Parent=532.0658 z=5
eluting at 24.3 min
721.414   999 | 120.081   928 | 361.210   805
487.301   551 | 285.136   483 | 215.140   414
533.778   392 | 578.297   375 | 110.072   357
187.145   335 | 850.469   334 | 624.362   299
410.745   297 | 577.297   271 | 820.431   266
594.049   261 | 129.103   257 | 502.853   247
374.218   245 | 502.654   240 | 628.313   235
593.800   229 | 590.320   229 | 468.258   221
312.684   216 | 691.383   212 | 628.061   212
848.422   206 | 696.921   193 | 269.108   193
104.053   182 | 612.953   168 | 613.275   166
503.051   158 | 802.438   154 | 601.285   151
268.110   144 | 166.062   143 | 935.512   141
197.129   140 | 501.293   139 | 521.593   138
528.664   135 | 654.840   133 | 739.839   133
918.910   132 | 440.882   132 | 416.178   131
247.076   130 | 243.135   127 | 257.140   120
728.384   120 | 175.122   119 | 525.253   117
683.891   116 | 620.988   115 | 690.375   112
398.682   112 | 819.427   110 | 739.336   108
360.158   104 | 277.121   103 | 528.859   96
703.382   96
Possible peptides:
- FHMHDKYNKFEIMDVPHLQAR, 99%
Molecular formula: C120H178N34O31S2 | Calculated monoisotopic mass: 2655.2839 Da | Error: +3.3 ppm | Cleavages seen: 16 of 20 | From protein: Uncharacterized protein (MMP0302, Q6M0G9) | Species: Methanococcus maripaludis | Measured neutral mass: 2655.293 Da | Residues whose order the peaks leave open: D5-K6, Y7-K9, Q19-A20
Identified fragments: 175.12 = y1, 374.22 = y3, 487.30 = y4, 624.36 = y5, 312.68 = y5++, 721.41 = y6, 361.21 = y6++, 410.75 = y7++, 935.51 = y8, 468.26 = y8++, 533.78 = y9++, 590.32 = y10++, 654.84 = y11++, 728.38 = y12++, 620.99 = y15+++, 502.65 = y20^5, 285.14 = b2, 416.18 = b3, 277.12 = b4++, 398.68 = b6++, 601.29 = b9++, 739.34 = b11++, 918.91 = b14++, 612.95 = b14+++, 257.14 = a2, 528.66 = p-NH3^5, 197.13 = internal VP, 215.14 = internal EI-CO, 243.14 = internal EI, 247.08 = internal MD, 269.11 = internal HM, 360.16 = internal IMD, 104.05 = M immonium, 110.07 = H immonium, 120.08 = F immonium, 502.85 = y20^5 isotope, 503.05 = y20^5 2nd isotope, 528.86 = p-NH3^5 isotope, 739.84 = b11++ isotope

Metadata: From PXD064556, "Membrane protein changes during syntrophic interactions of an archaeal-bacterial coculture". Organisms in this study: Nitratidesulfovibrio vulgaris str. Hildenborough and Methanococcus maripaludis S2. Recorded for this sample: material: whole cells; medium: CCMA medium, anaerobic, 37 °C; time: stationary phase. The sample was digested using trypsin. Measured on Orbitrap Exploris 480 (HCD).